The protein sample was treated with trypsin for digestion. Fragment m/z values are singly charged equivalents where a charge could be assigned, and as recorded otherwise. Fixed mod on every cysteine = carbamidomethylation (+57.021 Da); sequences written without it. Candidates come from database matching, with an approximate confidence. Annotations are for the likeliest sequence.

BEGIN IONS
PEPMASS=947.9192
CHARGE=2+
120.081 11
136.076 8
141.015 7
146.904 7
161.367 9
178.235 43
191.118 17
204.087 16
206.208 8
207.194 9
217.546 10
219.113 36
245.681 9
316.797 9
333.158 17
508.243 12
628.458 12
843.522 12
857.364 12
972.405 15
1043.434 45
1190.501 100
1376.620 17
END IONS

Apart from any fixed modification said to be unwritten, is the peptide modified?
None.

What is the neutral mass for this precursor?
It comes to 1893.824 Da, via (m/z − 1.00728) × 2.

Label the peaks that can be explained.
1190.501 → y(10)
1043.434 → y(9)
219.113 → b(2)
1376.620 → y(12)
191.118 → a(2)
333.158 → b(3)
972.405 → y(8)
857.364 → y(7)
508.243 → y(4)
120.081 → immonium F
136.076 → immonium Y

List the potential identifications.
AFNWSVFADYADETMK [0.98]

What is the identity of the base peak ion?
m/z 1190.501 corresponds to y(10), i.e. the last 10 residues (FADYADETMK), charge 1+.

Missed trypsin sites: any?
No, none.

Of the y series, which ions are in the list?
y4, y7, y8, y9, y10 and y12.

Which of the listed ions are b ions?
b2 and b3.